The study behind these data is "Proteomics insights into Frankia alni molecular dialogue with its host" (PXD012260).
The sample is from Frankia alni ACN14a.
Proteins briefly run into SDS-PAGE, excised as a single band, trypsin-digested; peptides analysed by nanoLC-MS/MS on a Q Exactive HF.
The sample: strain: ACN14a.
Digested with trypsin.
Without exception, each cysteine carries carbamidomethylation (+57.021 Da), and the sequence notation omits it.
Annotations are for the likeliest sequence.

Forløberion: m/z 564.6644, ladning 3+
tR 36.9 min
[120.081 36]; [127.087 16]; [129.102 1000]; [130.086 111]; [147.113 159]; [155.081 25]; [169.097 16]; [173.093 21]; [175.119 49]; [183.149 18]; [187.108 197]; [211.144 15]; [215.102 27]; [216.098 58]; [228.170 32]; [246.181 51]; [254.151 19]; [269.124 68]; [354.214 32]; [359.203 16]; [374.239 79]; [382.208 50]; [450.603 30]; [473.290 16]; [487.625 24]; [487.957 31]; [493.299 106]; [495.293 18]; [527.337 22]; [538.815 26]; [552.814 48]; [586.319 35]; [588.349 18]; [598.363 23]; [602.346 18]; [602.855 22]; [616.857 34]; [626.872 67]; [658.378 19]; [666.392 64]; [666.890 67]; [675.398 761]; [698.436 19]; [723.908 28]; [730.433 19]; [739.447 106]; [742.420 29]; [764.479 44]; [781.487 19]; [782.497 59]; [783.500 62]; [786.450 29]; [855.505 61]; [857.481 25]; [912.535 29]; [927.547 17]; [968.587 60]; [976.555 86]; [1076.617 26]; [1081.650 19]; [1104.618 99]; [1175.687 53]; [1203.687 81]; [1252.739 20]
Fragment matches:
mz,ion
147.113,y1
246.181,y2
374.239,y4
586.319,y6
742.420,y7
855.505,y8
968.587,y9
598.363,y11++
1252.739,y12
626.872,y12++
675.398,y13++
450.603,y13+++
739.447,y14++
493.299,y14+++
215.102,b2
723.908,b14++
129.102,y1-H2O
130.086,y1-NH3
228.170,y2-H2O
666.392,y13-H2O++
666.890,y13-NH3++
187.108,a2
127.087,PG-CO internal
155.081,PG internal
269.124,PGN internal
382.208,PGNL internal
495.293,PGNLL internal
Sequences that fit:
#1 DVKPGNLLLRPDGAVK - confident
Formula: C75H130N22O22 | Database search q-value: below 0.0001 | Neutral mass: 1690.971 Da | Order taken from the database: D1-V2, N6-L7, P11-D12, G13-A14